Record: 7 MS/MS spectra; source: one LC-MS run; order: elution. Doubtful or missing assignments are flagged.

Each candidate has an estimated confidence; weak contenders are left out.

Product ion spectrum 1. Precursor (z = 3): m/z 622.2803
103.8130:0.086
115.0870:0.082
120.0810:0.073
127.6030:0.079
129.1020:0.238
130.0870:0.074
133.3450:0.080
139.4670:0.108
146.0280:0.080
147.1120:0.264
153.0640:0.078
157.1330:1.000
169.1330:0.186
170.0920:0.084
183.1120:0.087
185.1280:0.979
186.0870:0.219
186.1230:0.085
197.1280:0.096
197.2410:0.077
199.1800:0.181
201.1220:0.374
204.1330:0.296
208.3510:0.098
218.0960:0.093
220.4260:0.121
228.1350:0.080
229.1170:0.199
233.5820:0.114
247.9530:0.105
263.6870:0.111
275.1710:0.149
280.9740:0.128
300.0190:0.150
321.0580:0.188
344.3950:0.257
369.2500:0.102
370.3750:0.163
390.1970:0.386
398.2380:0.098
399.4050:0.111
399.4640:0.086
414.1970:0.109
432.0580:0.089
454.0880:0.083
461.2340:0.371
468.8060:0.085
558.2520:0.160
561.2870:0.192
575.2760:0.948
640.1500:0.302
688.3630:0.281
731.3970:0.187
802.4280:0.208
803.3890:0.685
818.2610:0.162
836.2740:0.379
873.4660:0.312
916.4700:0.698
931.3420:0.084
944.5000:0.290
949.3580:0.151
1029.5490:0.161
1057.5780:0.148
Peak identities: 575.2760 = y6, 916.4700 = y9, 803.3890 = y8, 390.1970 = y4, 836.2740 = b8, 201.1220 = int(LD-CO), 461.2340 = y5, 640.1500 = b6, 204.1330 = y2, 688.3630 = y7, 147.1120 = y1, 129.1020 = y1-H2O, 186.0870 = int(QG), 229.1170 = int(LD), 169.1330 = int(PV-CO), 818.2610 = b8-H2O, 1029.5490 = y10, 558.2520 = y6-NH3, 949.3580 = b9, 275.1710 = y3, 414.1970 = int(DINA), 197.1280 = int(PV), 186.1230 = y2-H2O, 931.3420 = b9-H2O, 228.1350 = int(IN), 130.0870 = y1-NH3
Best hit: ASNQGEPVILDINADAGK and an iron(III) ion in place of three protons (+52.911 Da), position not fixed by the fragments
Conf.: 90%

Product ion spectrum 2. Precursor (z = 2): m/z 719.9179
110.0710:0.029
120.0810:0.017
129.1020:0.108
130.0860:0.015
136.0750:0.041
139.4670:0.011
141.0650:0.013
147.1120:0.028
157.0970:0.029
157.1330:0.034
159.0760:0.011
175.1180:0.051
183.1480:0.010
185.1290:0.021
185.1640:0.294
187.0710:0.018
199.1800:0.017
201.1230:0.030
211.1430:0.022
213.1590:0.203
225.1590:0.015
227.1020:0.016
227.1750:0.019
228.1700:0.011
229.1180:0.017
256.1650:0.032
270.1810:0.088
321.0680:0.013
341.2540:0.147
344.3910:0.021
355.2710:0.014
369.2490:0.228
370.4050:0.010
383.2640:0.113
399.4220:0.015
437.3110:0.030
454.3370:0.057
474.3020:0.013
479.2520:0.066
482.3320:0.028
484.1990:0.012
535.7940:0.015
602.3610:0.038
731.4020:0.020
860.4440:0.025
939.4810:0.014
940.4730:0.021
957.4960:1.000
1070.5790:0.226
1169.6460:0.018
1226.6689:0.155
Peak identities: nothing assigned
Best hit: no reliable match

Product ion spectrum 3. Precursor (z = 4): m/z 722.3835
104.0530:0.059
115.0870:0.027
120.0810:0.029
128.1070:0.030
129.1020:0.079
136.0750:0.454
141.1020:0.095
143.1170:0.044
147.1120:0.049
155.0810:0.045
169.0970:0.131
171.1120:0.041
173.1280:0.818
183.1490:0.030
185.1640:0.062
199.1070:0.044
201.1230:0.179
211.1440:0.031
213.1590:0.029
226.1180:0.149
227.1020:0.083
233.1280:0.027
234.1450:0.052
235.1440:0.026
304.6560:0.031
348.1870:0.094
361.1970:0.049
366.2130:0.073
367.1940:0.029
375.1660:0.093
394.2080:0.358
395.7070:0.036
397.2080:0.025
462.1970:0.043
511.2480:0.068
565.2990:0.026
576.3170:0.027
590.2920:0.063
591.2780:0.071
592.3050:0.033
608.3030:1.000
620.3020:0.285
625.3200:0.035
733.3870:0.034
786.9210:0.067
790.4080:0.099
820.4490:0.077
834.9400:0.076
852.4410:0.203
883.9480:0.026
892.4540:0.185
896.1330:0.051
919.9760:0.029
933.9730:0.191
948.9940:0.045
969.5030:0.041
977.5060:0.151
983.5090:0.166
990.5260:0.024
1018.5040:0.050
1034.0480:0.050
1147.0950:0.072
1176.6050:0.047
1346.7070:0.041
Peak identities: 608.3030 = y5, 173.1280 = a2, 136.0750 = Imm-Y, 394.2080 = int(PAGPA), 892.4540 = y15++, 201.1230 = b2, 983.5090 = y8, 977.5060 = y17++, 226.1180 = int(PAG), 169.0970 = int(PA), 141.1020 = int(PA-CO), 348.1870 = y3, 375.1660 = int(PYN), 227.1020 = int(PE), 129.1020 = y1-H2O, 820.4490 = y7, 834.9400 = y14++, 1147.0950 = y20++, 591.2780 = y5-NH3, 511.2480 = y4, 590.2920 = y5-H2O, 185.1640 = int(VL-CO), 104.0530 = Imm-M, 234.1450 = y2, 896.1330 = y25+++, 147.1120 = y1, 361.1970 = y6++, 155.0810 = int(GP), 948.9940 = y16++, 143.1170 = int(LG-CO), 199.1070 = int(PE-CO), 462.1970 = int(PYNS), 171.1120 = int(LG), 625.3200 = int(PELGLD), 304.6560 = y5++, 211.1440 = int(IP), 183.1490 = int(IP-CO), 213.1590 = int(VL), 576.3170 = b7-H2O, 565.2990 = int(PAPELG), 883.9480 = y15-NH3++, 397.2080 = int(PELG), 990.5260 = b11
Best hit: SIPAGPAPELGLDTSRPIMYVLPYNSK
Conf.: 75%

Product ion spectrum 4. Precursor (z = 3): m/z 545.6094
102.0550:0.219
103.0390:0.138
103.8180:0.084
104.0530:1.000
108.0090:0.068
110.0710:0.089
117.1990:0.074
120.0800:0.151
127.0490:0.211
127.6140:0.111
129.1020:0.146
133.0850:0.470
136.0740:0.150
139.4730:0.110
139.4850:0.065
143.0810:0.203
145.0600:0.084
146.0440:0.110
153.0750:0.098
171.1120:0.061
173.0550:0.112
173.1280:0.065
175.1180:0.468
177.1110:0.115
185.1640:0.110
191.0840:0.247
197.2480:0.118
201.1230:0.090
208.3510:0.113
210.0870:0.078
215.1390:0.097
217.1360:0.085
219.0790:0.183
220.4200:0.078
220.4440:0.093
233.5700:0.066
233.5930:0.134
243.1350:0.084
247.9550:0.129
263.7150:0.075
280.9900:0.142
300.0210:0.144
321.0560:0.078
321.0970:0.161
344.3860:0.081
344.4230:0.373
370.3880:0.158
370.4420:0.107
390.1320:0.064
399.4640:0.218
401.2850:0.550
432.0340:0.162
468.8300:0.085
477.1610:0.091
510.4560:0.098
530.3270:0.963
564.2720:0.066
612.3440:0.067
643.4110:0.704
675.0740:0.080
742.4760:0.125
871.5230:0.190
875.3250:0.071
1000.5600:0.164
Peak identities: nothing assigned
Best hit: unknown

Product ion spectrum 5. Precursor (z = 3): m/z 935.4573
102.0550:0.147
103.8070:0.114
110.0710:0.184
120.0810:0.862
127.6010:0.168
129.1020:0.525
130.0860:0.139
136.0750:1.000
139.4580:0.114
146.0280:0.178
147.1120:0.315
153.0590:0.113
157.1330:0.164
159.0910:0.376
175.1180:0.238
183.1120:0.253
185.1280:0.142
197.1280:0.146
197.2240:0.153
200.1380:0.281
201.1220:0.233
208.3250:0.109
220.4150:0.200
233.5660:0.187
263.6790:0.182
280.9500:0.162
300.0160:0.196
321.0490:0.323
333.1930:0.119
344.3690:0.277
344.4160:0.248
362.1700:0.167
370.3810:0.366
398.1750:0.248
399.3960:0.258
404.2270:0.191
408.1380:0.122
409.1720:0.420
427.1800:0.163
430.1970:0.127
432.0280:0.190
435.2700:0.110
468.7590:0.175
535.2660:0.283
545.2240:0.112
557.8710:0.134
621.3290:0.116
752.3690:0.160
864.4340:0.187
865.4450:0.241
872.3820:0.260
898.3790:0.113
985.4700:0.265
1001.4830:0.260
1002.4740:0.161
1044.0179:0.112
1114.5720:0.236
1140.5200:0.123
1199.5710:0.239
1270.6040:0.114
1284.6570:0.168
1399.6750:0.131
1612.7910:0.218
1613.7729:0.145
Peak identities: 136.0750 = Imm-Y, 120.0810 = Imm-F, 129.1020 = y1-H2O, 409.1720 = b4-H2O, 159.0910 = Imm-W, 147.1120 = y1, 535.2660 = y4, 1001.4830 = y8, 183.1120 = a2, 1114.5720 = y9, 1612.7910 = y15, 404.2270 = y3, 864.4340 = y7, 110.0710 = Imm-H, 1284.6570 = y11, 362.1700 = int(FVD), 427.1800 = b4, 130.0860 = y1-NH3, 1399.6750 = y12, 333.1930 = y2, 1044.0179 = y19++
Best hit: N[-17.0265]LTDYGAFVDLGGVDGLLHITDMAWK
Conf.: 35%

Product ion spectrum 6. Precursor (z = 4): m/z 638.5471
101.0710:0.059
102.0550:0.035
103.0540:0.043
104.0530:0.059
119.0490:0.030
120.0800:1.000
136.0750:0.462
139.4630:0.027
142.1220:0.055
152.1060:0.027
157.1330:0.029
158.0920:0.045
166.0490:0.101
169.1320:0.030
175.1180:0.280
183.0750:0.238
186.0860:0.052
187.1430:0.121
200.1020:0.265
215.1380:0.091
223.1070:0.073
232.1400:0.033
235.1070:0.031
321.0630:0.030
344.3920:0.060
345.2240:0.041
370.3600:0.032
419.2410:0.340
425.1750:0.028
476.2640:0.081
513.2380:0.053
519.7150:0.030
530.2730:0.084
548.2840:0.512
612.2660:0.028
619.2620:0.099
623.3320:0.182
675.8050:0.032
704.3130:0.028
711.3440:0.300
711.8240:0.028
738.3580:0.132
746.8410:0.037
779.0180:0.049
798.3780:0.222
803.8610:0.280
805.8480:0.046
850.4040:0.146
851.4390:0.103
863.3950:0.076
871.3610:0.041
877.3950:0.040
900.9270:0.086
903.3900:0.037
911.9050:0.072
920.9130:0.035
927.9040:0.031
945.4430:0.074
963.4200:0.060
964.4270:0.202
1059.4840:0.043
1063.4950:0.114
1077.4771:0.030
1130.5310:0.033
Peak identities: 120.0800 = Imm-F, 548.2840 = y4, 136.0750 = Imm-Y, 419.2410 = y3, 711.3440 = y5, 175.1180 = y1, 200.1020 = b2, 183.0750 = b2-NH3, 798.3780 = y6, 530.2730 = y4-H2O, 945.4430 = y7, 963.4200 = y16++, 101.0710 = Imm-Q, 104.0530 = Imm-M, 513.2380 = b5, 186.0860 = int(NA), 805.8480 = y13++, 158.0920 = y1-NH3, 1059.4840 = y8, 871.3610 = y14++, 102.0550 = Imm-E, 1130.5310 = y9, 235.1070 = int(FS), 927.9040 = y15++, 425.1750 = b4-NH3
Best hit: AQQNAIALMEEIAANFSYEMIR with a calcium ion in place of two protons (+37.947 Da); the site is not settled
Conf.: 90%

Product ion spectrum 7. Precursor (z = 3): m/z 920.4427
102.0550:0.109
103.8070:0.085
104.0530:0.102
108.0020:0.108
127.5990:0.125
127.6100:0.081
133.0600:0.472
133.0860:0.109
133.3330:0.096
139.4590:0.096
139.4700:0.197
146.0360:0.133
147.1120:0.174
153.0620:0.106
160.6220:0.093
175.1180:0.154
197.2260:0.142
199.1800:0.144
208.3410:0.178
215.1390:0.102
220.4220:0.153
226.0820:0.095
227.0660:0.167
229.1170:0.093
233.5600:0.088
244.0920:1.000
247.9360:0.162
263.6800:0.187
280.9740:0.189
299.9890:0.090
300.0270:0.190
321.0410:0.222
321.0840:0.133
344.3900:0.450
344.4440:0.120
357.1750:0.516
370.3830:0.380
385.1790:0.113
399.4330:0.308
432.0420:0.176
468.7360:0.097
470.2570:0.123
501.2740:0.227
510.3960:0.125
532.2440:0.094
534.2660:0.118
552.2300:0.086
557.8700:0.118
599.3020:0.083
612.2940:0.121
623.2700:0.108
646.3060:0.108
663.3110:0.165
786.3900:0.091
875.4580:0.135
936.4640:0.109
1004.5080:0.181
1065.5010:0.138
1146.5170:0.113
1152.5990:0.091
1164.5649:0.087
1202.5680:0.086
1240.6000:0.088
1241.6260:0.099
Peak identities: 244.0920 = b2, 357.1750 = b3, 147.1120 = y1, 227.0660 = b2-NH3, 1065.5010 = y9, 470.2570 = b4, 102.0550 = Imm-E, 936.4640 = y8, 623.2700 = y5, 104.0530 = Imm-M, 468.7360 = y8++, 226.0820 = b2-H2O, 1164.5649 = y10, 552.2300 = y4, 599.3020 = b5
Best hit: DQIIEAVAAMSVMDVVELISAM[+15.9949]EEK, carrying a sodium ion in place of a proton (+21.982 Da) at an undetermined site
Conf.: 40%

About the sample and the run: A multicistronic plasmid carrying several genes relevant to a synthetic cell, forming a partial minimal genome, was expressed in the recombinant PURE cell-free system. Experimental condition: material: cell-free expression reaction (PURE system); time: 16 h at 37 °C; extract: tryptic digest. Digestion of the proteins employed trypsin. Measured on Q Exactive.